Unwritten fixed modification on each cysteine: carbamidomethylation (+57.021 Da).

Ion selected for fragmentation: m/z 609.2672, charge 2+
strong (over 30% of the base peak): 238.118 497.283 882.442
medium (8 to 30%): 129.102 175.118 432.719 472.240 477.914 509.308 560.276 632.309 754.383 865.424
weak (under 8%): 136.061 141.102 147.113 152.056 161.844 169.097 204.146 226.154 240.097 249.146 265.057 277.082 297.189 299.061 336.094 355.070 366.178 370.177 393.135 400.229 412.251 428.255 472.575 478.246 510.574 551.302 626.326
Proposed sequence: S[Phospho]PAQQEPPQR - secure
Mods: phosphorylation on S1
Formula: C47H77N16O20P
Matched intensity: 69%
Bonds covered: 7 of 9
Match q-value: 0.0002
Protein's organism: Homo sapiens
Neutral mass: 1216.520 Da
Order not shown by the fragments: S1-P2, P8-Q9
Fragment annotation:
PA-CO internal: 141.10
PA internal: 169.10
y1+: 175.12
b3-H3PO4+: 238.12
b2+: 265.06
b3+: 336.09
b4-H3PO4+: 366.18
y3+: 400.23
y7-H2O++: 432.72
y4+: 497.28
precursor-H3PO4++: 560.28
y5+: 626.33
y6+: 754.38
y7-NH3+: 865.42
y7+: 882.44

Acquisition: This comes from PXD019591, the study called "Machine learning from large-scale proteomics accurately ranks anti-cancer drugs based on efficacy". Biological source: Homo sapiens. The proteins were cleaved with trypsin. The spectra were recorded on Q Exactive Plus.